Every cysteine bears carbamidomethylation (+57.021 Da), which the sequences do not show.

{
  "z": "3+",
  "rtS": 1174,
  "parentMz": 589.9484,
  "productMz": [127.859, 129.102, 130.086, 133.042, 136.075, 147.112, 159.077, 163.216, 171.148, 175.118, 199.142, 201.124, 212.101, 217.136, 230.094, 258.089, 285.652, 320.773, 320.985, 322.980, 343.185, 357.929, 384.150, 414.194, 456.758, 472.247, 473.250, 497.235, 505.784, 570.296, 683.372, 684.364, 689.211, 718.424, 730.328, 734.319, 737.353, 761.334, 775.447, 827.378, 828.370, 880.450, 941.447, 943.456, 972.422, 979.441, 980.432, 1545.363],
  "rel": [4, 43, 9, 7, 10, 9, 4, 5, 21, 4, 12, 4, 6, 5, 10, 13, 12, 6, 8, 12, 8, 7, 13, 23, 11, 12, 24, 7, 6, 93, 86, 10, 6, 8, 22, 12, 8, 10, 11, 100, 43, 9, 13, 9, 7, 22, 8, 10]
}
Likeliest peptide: AKQGEGPCLPCPPNSR
Confidence: high
Modified residues: only the fixed ones; Elemental formula: C72H118N24O24S2; Precursor mass error: +2.3 ppm; Explained intensity: 47%; Protein: Ephrin type-B receptor 3 (EPHB3, P54753); Residues: 294-309; Taxon: Homo sapiens; Measured neutral mass: 1766.823 Da
Fragment annotation: 133.042: C(cam) immonium; 175.118: y1; 212.101: PN internal; 230.094: PC-CO internal; 258.089: PC internal; 285.652: y5²⁺; 414.194: y7²⁺; 473.250: y4; 497.235: b5-NH3; 570.296: y5; 730.328: y6; 827.378: y7; 828.370: b8; 941.447: b9

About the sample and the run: The material is from Homo sapiens. Sample details: material: urine; time: within 72 hours of birth; extract: MStern Blotting tryptic digest. The protein sample was treated with trypsin for digestion. MS/MS on Q Exactive, fragmentation by HCD.